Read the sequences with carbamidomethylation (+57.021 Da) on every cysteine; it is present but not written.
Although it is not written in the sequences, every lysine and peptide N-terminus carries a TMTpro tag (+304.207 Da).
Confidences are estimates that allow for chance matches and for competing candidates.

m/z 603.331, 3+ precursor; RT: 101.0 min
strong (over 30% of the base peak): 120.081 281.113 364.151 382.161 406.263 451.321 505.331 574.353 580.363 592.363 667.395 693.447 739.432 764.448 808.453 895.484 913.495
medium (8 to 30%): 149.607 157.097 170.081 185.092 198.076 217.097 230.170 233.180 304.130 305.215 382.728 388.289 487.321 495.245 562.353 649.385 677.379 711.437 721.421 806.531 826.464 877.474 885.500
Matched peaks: 451.32: y1; 580.36: y2; 667.40: y3; 764.45: y4; 382.73: y4++; 895.48: y5; 406.26: b1; 505.33: b2; 592.36: b3; 739.43: b4; 826.46: b5; 913.50: b6; 562.35: y2-H2O; 649.39: y3-H2O; 877.47: y5-H2O; 487.32: b2-H2O; 574.35: b3-H2O; 721.42: b4-H2O; 808.45: b5-H2O; 711.44: a4; 885.50: a6; 157.10: internal PS-CO; 185.09: internal PS; 120.08: immonium F; 305.22: tag ion
ID: TVSFSSMPSEK
Match probability: 99%
Runners-up: none
Modified residues: only the fixed ones
Formula: C67[13C]14H132N14[15N]4O25S
Monoisotopic mass: 1806.9683 Da
Share of listed intensity explained: 74%
Bond coverage: 10 of 10
Observed mass: 1806.971 Da

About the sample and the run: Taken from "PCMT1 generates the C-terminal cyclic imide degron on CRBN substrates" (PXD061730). The study covers Homo sapiens and Mus musculus. The sample: run type: fraction series; material: hippocampus; tmt channels: wild type and Crbn knockout mice (4 each); fraction: 14. The enzyme used for digestion was trypsin. Data were collected with HCD fragmentation on Orbitrap Eclipse.